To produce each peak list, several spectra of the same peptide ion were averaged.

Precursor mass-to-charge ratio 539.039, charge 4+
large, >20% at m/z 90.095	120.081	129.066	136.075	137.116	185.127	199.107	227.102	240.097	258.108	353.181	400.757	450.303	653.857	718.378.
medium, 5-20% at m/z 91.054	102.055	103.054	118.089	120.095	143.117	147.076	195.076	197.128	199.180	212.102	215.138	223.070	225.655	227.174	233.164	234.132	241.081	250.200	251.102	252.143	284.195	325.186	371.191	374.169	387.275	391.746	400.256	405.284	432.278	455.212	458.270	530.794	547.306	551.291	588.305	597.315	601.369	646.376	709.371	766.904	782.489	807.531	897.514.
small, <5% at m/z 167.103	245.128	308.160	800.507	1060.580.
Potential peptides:
  EQIIFPEIDYDK(+8)VDR(+10)VR | low
Peak identities: 102.055 [a1], 120.081 [immonium F], 136.075 [immonium Y], 240.097 [b2-H2O], 241.081 [b2-NH3], 258.108 [b2], 353.181 [b3-H2O], 371.191 [b3], 374.169 [int. FPE], 455.212 [int. PEID], 718.378 [p^3]

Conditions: The sample under study is from Escherichia coli. Fragmentation: HCD.